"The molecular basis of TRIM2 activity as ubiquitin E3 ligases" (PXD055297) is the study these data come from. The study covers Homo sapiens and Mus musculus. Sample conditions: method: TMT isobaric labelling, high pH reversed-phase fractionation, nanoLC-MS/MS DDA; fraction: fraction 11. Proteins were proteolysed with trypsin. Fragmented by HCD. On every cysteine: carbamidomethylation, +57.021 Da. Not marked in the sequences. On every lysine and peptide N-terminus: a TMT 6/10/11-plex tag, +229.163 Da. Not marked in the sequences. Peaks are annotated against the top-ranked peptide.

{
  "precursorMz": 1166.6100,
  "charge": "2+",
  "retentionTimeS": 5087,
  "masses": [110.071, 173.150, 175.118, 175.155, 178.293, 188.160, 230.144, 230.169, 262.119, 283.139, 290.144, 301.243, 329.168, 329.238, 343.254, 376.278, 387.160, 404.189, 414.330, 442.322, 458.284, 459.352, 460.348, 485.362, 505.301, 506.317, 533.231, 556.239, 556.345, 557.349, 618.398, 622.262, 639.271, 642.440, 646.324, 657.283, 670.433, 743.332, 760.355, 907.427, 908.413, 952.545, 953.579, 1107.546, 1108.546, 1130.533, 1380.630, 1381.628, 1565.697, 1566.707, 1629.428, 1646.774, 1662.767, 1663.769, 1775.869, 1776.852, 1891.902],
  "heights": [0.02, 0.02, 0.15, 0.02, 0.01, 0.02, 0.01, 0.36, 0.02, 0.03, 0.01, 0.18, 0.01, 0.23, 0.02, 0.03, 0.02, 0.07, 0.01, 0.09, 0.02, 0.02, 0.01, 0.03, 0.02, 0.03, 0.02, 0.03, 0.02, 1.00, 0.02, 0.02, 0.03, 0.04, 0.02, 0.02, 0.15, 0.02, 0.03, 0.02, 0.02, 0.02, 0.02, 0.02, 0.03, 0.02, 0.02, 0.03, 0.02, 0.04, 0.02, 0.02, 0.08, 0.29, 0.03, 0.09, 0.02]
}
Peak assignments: 175.12: y1, 290.14: y2, 404.19: y3, 533.23: y4, 646.32: y5, 760.36: y6, 907.43: y7, 1107.55: y9, 1380.63: y12, 1565.70: y14, 1662.77: y15, 1775.87: y16, 329.24: b1, 442.32: b2, 557.35: b3, 670.43: b4, 387.16: y3-NH3, 743.33: y6-NH3, 301.24: a1, 414.33: a2, 642.44: a4, 262.12: int. FN, 283.14: int. PGQ, 556.24: int. PGQGSE, 230.17: tag ion
Candidates, best first:
- VLDIPGQGSETVFNIENDR, probability 0.90
Theoretical neutral mass: 2331.1909 Da | Explained intensity: 72% | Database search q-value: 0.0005